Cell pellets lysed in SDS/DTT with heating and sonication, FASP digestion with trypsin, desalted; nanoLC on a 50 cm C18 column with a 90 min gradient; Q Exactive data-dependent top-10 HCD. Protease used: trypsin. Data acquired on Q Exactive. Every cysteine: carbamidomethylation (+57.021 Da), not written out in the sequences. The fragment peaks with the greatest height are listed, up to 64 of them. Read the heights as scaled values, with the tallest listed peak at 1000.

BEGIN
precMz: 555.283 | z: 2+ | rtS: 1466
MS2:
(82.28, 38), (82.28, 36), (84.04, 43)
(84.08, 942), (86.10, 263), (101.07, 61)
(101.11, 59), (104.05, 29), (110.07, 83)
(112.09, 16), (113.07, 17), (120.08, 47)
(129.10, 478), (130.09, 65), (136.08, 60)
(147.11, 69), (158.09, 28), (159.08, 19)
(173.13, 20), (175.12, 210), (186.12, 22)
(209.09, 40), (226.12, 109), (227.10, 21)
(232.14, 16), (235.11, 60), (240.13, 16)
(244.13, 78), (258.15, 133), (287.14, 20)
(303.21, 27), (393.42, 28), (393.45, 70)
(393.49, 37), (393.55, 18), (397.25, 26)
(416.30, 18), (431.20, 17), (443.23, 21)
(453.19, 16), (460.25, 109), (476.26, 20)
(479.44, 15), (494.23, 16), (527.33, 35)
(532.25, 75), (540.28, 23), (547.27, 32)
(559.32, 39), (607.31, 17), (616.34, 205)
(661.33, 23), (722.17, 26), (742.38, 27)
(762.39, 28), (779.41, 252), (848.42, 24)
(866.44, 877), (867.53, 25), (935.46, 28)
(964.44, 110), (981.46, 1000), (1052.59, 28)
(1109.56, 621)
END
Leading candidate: KN[Deamidated]SYGVGVER (prob. 0.99)
Mods: deamidation on N2
Molecular formula: C47H76N14O17
Explained intensity: 70%
Bond coverage: 7 of 9
Precursor neutral mass: 1108.551 Da
Residues the ladder does not order: G7-E9
Fragment matches: 84.04 imm E-H2O | 84.08 imm K-NH3 | 101.11 a1+ | 112.09 imm R-NH3 | 136.08 imm Y | 158.09 y1-NH3+ | 175.12 y1+ | 226.12 b2-H2O+ | 227.10 b2-NH3+ | 244.13 b2+ | 287.14 y2-NH3+ | 443.23 y4-NH3+ | 460.25 y4+ | 494.23 b4+ | 559.32 y5+ | 616.34 y6+ | 762.39 y7-NH3+ | 779.41 y7+ | 866.44 y8+ | 935.46 b9+ | 964.44 y9-NH3+ | 981.46 y9+ | 1109.56 parent+